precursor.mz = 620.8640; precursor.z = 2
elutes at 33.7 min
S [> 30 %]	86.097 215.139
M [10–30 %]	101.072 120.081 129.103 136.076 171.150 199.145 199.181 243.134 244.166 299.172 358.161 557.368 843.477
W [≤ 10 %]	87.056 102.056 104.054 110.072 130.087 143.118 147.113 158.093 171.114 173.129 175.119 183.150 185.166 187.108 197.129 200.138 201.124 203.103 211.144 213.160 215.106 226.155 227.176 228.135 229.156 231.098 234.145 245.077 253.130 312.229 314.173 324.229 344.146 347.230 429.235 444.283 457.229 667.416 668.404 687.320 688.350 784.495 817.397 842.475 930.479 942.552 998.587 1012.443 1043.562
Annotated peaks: 147.113 (y1) | 234.145 (y2) | 347.230 (y3) | 557.368 (y5) | 784.495 (y7) | 998.587 (y9) | 243.134 (b2) | 358.161 (b3) | 457.229 (b4) | 129.103 (y1-H2O) | 130.087 (y1-NH3) | 667.416 (y6-H2O) | 668.404 (y6-NH3) | 215.139 (a2) | 429.235 (a4) | 171.150 (int. VV-CO) | 173.129 (int. IS-CO) | 183.150 (int. PI-CO) | 199.145 (int. VV) | 199.181 (int. II-CO) | 200.138 (int. VQ-CO) | 201.124 (int. IS) | 211.144 (int. PI) | 227.176 (int. II) | 228.135 (int. VQ) | 245.077 (int. ED) | 314.173 (int. DVV) | 324.229 (int. PII) | 344.146 (int. EDV) | 86.097 (Imm-L/I) | 101.072 (Imm-Q) | 102.056 (Imm-E)
Interpretation: LEDVVQPIISK [very high, 99%]
Mods: none | Share of listed intensity explained: 67% | Bonds covered: 7 of 10 | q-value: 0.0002 | Precursor neutral mass: 1239.713 Da

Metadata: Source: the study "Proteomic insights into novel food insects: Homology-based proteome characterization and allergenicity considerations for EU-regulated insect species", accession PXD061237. Sample details: material: dried whole insect powder. Enzyme used for proteolysis: trypsin. Acquisition was done on Q Exactive HF.